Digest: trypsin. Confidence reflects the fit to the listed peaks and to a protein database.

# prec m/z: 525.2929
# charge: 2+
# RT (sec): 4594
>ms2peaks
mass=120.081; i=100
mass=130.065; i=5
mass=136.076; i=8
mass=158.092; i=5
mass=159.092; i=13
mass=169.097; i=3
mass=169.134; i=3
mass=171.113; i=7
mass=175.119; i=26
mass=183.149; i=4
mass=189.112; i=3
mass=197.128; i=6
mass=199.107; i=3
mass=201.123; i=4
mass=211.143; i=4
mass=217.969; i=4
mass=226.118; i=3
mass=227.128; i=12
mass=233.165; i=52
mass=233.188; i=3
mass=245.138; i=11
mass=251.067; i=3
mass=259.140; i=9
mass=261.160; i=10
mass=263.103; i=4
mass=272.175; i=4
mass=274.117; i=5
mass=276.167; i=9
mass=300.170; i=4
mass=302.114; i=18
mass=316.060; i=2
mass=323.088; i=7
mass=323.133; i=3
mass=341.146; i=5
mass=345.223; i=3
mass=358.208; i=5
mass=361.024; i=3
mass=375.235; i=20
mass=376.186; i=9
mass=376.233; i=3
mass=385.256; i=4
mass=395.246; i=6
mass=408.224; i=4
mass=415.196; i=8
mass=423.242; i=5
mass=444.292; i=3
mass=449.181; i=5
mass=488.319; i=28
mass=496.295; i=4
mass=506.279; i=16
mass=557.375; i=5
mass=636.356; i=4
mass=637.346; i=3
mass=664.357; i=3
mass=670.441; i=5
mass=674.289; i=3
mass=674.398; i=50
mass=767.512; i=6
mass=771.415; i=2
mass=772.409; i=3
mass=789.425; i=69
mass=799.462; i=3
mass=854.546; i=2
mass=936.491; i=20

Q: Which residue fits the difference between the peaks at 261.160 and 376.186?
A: Observed difference: 115.026. Matching residue: aspartate (D). Residue mass: 115.027.

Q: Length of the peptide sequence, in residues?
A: Residue count: 8.

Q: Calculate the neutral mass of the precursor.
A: It is 1048.571 Da, since (m/z − 1.00728) × 2 gives that value.

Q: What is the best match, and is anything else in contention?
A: LFDWIVTR, 0.99

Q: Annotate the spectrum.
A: y1 = 175.119 | y2 = 276.167 | y3 = 375.235 | y4 = 488.319 | y5 = 674.398 | y6 = 789.425 | y7 = 936.491 | b2 = 261.160 | b3 = 376.186 | y1-NH3 = 158.092 | y2-NH3 = 259.140 | y3-NH3 = 358.208 | y6-H2O = 771.415 | a2 = 233.165 | int(VT) = 201.123 | int(FD) = 263.103 | int(WI-CO) = 272.175 | int(DW-CO) = 274.117 | int(WI) = 300.170 | int(DW) = 302.114 | int(DWI) = 415.196 | int(FDW) = 449.181 | imm. F = 120.081 | imm. W = 159.092